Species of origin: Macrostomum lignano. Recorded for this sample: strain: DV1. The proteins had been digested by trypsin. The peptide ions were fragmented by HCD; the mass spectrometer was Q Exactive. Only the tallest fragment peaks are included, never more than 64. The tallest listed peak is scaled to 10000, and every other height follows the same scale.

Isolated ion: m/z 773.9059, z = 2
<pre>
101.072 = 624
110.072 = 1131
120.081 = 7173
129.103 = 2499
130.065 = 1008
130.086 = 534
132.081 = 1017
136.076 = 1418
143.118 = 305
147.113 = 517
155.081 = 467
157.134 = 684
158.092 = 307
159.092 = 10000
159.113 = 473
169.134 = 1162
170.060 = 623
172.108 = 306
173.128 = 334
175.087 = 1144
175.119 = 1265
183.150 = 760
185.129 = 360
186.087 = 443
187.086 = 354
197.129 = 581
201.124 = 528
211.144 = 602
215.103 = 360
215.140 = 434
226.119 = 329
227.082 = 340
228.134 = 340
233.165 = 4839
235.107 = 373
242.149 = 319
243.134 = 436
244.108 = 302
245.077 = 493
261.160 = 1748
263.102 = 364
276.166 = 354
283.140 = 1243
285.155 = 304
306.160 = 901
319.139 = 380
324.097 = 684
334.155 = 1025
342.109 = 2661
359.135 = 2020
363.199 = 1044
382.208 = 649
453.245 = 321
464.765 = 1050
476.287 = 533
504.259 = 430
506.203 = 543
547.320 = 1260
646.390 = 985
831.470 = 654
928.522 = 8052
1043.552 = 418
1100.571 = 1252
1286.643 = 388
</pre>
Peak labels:
175.119	y1
276.166	y2
363.199	y3
476.287	y4
547.320	y5
646.390	y6
831.470	y8
928.522	y9
464.765	y9^2
1043.552	y10
1100.571	y11
1286.643	y12
261.160	b2
504.259	b4
158.092	y1-NH3
233.165	a2
155.081	internal PG
157.134	internal AL-CO
173.128	internal LS-CO
185.129	internal AL
186.087	internal GQ
201.124	internal LS
228.134	internal QV
244.108	internal WG
283.140	internal PGQ
285.155	internal GQV
306.160	internal FW-CO
334.155	internal FW
359.135	internal WGD
382.208	internal PGQV
453.245	internal PGQVA
506.203	internal FWGD
101.072	imm Q
120.081	imm F
159.092	imm W
Leading candidate: IFWGDPGQVALSTR
Confidence: firm
Modified residues: none | Monoisotopic mass: 1545.7940 Da | Share of listed intensity explained: 71% | Bond coverage: 11 of 13 | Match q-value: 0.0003 | Observed mass: 1545.797 Da